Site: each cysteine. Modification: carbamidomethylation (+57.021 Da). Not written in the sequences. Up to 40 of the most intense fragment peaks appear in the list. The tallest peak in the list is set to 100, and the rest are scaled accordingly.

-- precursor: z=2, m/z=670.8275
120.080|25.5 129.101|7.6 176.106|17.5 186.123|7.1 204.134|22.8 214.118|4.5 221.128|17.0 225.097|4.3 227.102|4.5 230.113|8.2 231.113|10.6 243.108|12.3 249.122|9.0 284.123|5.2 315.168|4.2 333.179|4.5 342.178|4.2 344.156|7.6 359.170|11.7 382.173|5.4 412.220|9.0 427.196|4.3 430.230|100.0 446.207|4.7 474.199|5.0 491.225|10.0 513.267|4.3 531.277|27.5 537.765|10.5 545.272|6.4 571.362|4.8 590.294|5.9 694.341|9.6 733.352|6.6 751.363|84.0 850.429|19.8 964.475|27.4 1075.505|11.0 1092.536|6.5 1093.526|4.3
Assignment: FTQNVGYTPEGK (99%)
Modifications: none
Formula: C60H89N15O20
Monoisotopic mass: 1339.6408 Da
Error: -0.3 ppm
Explained intensity: 91%
Backbone bonds with an ion: 9 of 11
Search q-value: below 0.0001
Protein match: Probable conserved membrane protein (Rv0227c, P96409)
Position in protein: 197-208
Organism: Mycobacterium tuberculosis
Neutral mass: 1339.640 Da
Order not shown by the fragments: F1-T2, G11-K12
Ions assigned:
120.080|25.5 [F immonium] 129.101|7.6 [y1-H2O+] 176.106|17.5 [unknown] 186.123|7.1 [y2-H2O+] 204.134|22.8 [y2+] 214.118|4.5 [int. NV] 221.128|17.0 [a2+] 225.097|4.3 [unknown] 227.102|4.5 [int. PE] 230.113|8.2 [int. TQ] 231.113|10.6 [b2-H2O+] 243.108|12.3 [int. QN] 249.122|9.0 [b2+] 284.123|5.2 [int. PEG] 315.168|4.2 [y3-H2O+] 333.179|4.5 [y3+] 342.178|4.2 [int. QNV] 344.156|7.6 [int. TQN] 359.170|11.7 [b3-H2O+] 382.173|5.4 [unknown] 412.220|9.0 [y4-H2O+] 427.196|4.3 [unknown] 430.230|100.0 [y4+] 446.207|4.7 [unknown] 474.199|5.0 [b4-NH3+] 491.225|10.0 [b4+] 513.267|4.3 [y5-H2O+] 531.277|27.5 [y5+] 537.765|10.5 [y10-H2O++] 545.272|6.4 [unknown] 571.362|4.8 [unknown] 590.294|5.9 [b5+] 694.341|9.6 [y6+] 733.352|6.6 [y7-H2O+] 751.363|84.0 [y7+] 850.429|19.8 [y8+] 964.475|27.4 [y9+] 1075.505|11.0 [y10-NH3+] 1092.536|6.5 [y10+] 1093.526|4.3 [unknown]

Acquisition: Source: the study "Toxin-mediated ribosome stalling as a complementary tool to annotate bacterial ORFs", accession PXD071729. Species sampled: Mycobacterium tuberculosis H37Rv. Digestion was done with trypsin. Instrument used: Orbitrap Eclipse.